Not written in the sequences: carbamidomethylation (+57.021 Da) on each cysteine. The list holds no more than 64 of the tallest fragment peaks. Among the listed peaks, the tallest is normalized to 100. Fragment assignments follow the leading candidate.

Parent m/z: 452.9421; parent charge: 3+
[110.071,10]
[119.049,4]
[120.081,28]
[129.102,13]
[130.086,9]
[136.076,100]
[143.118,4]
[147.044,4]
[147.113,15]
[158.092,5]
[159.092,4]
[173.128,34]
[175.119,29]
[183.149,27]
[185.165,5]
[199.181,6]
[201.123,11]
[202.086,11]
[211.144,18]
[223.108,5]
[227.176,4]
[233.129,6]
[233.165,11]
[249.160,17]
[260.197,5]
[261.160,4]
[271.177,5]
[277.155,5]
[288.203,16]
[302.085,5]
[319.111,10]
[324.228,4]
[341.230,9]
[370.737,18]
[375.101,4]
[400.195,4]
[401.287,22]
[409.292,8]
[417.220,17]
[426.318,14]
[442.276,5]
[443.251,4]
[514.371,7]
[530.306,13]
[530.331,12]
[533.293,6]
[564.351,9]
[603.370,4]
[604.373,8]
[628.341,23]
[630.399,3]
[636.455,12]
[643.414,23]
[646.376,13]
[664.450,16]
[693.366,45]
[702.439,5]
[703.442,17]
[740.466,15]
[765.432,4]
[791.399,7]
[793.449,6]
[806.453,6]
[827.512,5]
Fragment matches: 136.076 Imm-Y | 158.092 y1-17 | 175.119 y1 | 324.228 int. IPI | 341.230 b3 | 400.195 y3-17 | 417.220 y3 | 530.306 y4 | 636.455 a6 | 664.450 b6 | 693.366 y5 | 806.453 y6 | 827.512 b7
Candidate: RLAIPIYLNQR
Reliability: confident
Could also be: none
PTMs: none | Theoretical neutral mass: 1355.8038 Da | Error: +0.5 ppm | Explained intensity: 33% | Backbone bonds with an ion: 6 of 10 | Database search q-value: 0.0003 | Protein: Uncharacterized protein (GQ588_01945, A0A857DF49) | Position in protein: 5-15 | Protein's organism: Dehalobacter restrictus | Neutral mass: 1355.804 Da | Residues the ladder does not order: R1-A3, I4-P5, N9-Q10

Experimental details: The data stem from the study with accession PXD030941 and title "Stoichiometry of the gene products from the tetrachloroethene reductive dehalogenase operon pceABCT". Organism(s): Dehalobacter restrictus. Protease: trypsin. Spectra were acquired by HCD fragmentation; the instrument was Orbitrap Exploris 480.